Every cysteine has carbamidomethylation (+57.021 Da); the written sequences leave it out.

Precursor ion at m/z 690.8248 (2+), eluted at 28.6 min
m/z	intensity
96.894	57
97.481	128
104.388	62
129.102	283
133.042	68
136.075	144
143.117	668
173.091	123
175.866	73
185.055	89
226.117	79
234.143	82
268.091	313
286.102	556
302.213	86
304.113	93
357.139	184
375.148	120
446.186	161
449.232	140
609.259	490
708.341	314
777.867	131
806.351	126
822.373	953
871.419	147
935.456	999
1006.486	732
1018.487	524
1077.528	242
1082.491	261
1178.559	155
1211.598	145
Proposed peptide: DSTAALNVCNTSK (confident, 99%)
Mods: only the fixed ones
Elemental formula: C54H93N17O23S
Monoisotopic mass: 1379.6351 Da
Backbone bonds with an ion: 7 of 12
Order not shown by the fragments: D1-T3, N7-V8, N10-T11, S12-K13
Peak identities: y8 = 935.456 | y7 = 822.373 | y9 = 1006.486 | b3-H2O = 286.102 | y5 = 609.259 | y1-H2O = 129.102 | y10 = 1077.528 | b4-H2O = 357.139 | b5 = 446.186 | y4 = 449.232 | internal-TA = 173.091 | b4 = 375.148 | b3 = 304.113 | b2-H2O = 185.055 | y2 = 234.143 | C(cam) immonium = 133.042

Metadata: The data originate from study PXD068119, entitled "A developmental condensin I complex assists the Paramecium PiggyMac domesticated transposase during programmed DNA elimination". Organism: Paramecium tetraurelia. The peptides result from digestion with trypsin. The instrument in this experiment was timsTOF Pro 2.